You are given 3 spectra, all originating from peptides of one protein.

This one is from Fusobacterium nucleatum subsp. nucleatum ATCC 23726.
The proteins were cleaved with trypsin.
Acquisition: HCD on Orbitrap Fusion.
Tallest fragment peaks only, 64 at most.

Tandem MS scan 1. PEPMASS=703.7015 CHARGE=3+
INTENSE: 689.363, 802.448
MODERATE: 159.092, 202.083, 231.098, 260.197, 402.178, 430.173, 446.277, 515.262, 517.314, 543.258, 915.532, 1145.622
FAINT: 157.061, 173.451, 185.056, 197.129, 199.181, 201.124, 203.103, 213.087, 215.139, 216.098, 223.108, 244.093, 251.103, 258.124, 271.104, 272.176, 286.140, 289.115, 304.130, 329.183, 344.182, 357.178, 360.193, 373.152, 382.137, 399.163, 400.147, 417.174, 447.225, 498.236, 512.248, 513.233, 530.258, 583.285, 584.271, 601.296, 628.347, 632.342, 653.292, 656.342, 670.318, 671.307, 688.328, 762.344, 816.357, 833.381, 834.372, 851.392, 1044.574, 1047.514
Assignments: 260.197 [y2+], 446.277 [y3+], 517.314 [y4+], 632.342 [y5+], 689.363 [y6+], 802.448 [y7+], 915.532 [y8+], 1044.574 [y9+], 1145.622 [y10+], 202.083 [b2+], 289.115 [b3+], 417.174 [b4+], 530.258 [b5+], 601.296 [b6+], 688.328 [b7+], 851.392 [b8+], 185.056 [b2-NH3+], 271.104 [b3-H2O+], 399.163 [b4-H2O+], 400.147 [b4-NH3+], 512.248 [b5-H2O+], 513.233 [b5-NH3+], 583.285 [b6-H2O+], 584.271 [b6-NH3+], 670.318 [b7-H2O+], 671.307 [b7-NH3+], 833.381 [b8-H2O+], 834.372 [b8-NH3+], 1047.514 [b10-H2O+], 197.129 [int IT-H2O], 203.103 [int TE-CO], 213.087 [int TE-H2O], 215.139 [int IT], 216.098 [int SQ], 223.108 [int SY-CO], 231.098 [int TE], 244.093 [int GDA], 251.103 [int SY], 258.124 [int AW], 286.140 [int IGD], 329.183 [int SQL], 344.182 [int ITE], 357.178 [int IGDA], 373.152 [int DAW], 430.173 [int GDAW], 159.092 [immonium W]
Call: SNSQLASYITELIGDAWIK (0.99)

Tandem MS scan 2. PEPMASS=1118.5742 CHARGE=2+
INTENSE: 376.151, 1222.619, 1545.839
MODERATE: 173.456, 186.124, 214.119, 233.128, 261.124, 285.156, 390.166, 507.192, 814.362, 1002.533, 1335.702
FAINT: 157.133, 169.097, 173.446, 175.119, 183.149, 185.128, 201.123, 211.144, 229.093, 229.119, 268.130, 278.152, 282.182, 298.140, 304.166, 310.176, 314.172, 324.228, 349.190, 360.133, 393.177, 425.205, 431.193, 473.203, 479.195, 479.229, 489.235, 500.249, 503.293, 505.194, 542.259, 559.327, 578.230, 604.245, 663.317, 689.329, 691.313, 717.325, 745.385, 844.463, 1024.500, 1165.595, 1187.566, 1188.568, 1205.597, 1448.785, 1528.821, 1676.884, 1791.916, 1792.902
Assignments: 175.119 [y1+], 503.293 [y4+], 844.463 [y7+], 1002.533 [y9+], 1165.595 [y10+], 1222.619 [y11+], 1335.702 [y12+], 1448.785 [y13+], 1545.839 [y14+], 1676.884 [y15+], 1791.916 [y16+], 185.128 [b2+], 282.182 [b3+], 691.313 [b6+], 1205.597 [y11-NH3+], 1528.821 [y14-NH3+], 542.259 [b5-H2O+], 157.133 [a2+], 663.317 [a6+], 324.228 [int PII], 376.151 [int PYD], 489.235 [int LPYD], 507.192 [int PYDM], 604.245 [int PYDMP], 717.325 [int PYDMPI]
Call: ALPYDMPIIGYGTNNINTLR (0.99)
Likely co-fragmented peptide: NVAVFDTAFHQTMKPEAFMYPLPYEDYK, charge 3, m/z 1118.19; its peaks: 214.119 [b2+], 285.156 [b3+], 310.176 [y2+], 425.205 [y3+], 814.362 [y6+], 1024.500 [y8+], 1187.566 [y9+]

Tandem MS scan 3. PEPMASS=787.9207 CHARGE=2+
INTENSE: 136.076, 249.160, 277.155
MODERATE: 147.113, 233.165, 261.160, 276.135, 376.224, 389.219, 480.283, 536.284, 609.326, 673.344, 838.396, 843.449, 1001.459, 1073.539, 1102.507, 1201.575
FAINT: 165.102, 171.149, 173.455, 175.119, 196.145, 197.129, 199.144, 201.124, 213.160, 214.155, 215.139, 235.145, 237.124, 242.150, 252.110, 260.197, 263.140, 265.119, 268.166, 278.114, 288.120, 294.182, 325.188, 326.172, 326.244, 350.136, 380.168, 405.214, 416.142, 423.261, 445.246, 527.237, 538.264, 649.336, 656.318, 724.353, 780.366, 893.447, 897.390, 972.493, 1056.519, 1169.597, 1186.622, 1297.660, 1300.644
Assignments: 147.113 [y1+], 294.182 [y2+], 536.284 [y4+], 673.344 [y5+], 843.449 [y7+], 972.493 [y8+], 1073.539 [y9+], 1186.622 [y10+], 261.160 [b2+], 389.219 [b3+], 277.155 [y2-NH3+], 405.214 [y3-NH3+], 656.318 [y5-NH3+], 1056.519 [y9-NH3+], 1169.597 [y10-NH3+], 1297.660 [y11-NH3+], 649.336 [y11-NH3++], 233.165 [a2+], 288.120 [int TEG], 380.168 [int HNQ], 527.237 [int HNQF]
Call: IFQITEGIHNQFK (0.99)
Likely co-fragmented peptide: IYVVTYNDEGYIK, charge 2, m/z 788.90; its peaks: 260.197 [y2+], 376.224 [b3+], 423.261 [y3+], 480.283 [y4+], 609.326 [y5+], 724.353 [y6+], 838.396 [y7+], 1001.459 [y8+], 1102.507 [y9+], 1201.575 [y10+], 1300.644 [y11+]

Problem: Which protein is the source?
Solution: Alpha-1,4 glucan phosphorylase (glgP, D5RDL7).

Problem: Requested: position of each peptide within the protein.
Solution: ALPYDMPIIGYGTNNINTLR (213-232), IFQITEGIHNQFK (382-394), SNSQLASYITELIGDAWIK (475-493).

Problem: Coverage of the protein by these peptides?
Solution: Together they cover 52 out of 814 residues (6%).